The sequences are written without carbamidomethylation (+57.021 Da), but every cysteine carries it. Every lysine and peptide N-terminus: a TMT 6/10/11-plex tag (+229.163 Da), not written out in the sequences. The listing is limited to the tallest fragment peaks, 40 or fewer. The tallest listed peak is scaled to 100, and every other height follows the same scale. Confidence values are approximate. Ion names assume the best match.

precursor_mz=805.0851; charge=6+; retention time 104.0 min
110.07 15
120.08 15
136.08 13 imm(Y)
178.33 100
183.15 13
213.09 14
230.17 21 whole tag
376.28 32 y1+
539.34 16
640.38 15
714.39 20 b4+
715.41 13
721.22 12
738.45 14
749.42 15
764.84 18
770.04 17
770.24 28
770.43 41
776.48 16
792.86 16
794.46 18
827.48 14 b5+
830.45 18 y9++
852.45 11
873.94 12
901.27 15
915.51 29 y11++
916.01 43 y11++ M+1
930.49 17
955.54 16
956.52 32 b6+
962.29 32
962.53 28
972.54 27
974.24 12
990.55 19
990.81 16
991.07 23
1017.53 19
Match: QIQDLELSSVEVDPCGDAQAAAEGAVLGLYEYDDLKQK 60%
Precursor neutral mass: 4824.467 Da

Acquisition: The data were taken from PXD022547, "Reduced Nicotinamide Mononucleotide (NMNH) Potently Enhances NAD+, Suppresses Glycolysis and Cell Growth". Sample from Homo sapiens. Conditions of this sample: material: cultured cells. Proteins were proteolysed with trypsin. Data were collected with HCD fragmentation on Orbitrap Fusion Lumos.